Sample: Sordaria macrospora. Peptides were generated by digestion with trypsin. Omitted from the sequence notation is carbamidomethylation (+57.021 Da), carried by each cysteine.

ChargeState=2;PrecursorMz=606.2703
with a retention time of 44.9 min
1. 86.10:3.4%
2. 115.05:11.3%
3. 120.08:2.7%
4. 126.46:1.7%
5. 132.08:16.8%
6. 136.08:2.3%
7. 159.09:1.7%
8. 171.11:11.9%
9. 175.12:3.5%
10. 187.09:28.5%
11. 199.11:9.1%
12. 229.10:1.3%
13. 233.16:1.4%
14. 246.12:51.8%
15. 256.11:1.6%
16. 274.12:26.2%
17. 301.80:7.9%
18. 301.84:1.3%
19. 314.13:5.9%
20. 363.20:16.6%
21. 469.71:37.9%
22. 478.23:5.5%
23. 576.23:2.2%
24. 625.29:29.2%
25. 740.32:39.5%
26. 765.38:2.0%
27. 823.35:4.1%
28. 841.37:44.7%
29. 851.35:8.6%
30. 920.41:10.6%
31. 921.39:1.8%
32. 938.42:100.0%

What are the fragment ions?
175.12 -> y1 +R, 363.20 -> y3 +TS, 478.23 -> y4 +D, 625.29 -> y5 +F, 740.32 -> y6 +D, 841.37 -> y7 +T, 938.42 -> y8 +P, 469.71 -> y8++, 274.12 -> b2 +SW, 823.35 -> y7-H2O, 920.41 -> y8-H2O, 921.39 -> y8-NH3, 256.11 -> b2-H2O, 246.12 -> a2, 171.11 -> internal-PT-CO, 199.11 -> internal-PT, 314.13 -> internal-PTD, 576.23 -> internal-PTDFD, 120.08 -> Imm-F, 159.09 -> Imm-W

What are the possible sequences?
SWPTDFDTSR (confident, 99%)

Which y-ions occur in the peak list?
y1, y3, y4, y5, y6, y7 and y8.

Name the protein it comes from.
NAD-dependent epimerase/dehydratase domain-containing protein (SMACR_09186, A0A8S8ZFX3), residues 308 to 317.

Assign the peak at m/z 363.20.
m/z 363.20: y3, the last 3 residues (TSR), charge 1+.